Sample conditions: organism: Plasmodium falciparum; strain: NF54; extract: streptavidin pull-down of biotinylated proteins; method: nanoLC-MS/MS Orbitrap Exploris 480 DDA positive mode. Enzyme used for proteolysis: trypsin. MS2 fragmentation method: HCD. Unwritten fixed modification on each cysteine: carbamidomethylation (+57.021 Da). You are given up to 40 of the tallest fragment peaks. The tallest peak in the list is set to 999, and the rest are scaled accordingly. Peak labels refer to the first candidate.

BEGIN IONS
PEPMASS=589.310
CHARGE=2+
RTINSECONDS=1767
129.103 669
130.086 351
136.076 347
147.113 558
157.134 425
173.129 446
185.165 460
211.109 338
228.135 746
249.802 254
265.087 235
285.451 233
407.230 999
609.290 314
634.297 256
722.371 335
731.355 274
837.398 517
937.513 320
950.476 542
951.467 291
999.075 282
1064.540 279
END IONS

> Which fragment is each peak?
- 147.11: y1
- 407.23: y3
- 609.29: y5
- 722.37: y6
- 837.40: y7
- 950.48: y8
- 1064.54: y9
- 228.14: b2
- 129.10: y1-H2O
- 130.09: y1-NH3
- 211.11: b2-NH3
- 136.08: Imm-Y

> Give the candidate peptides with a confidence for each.
INLDISDPYK
Estimated probability: 0.99

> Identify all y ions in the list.
y1, y3, y5, y6, y7, y8 and y9.

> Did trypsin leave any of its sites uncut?
Missed cleavages: none.

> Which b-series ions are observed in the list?
b2.

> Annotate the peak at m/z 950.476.
You are looking at y8 at m/z 950.476, which corresponds to the last 8 residues (LDISDPYK), charge 1+.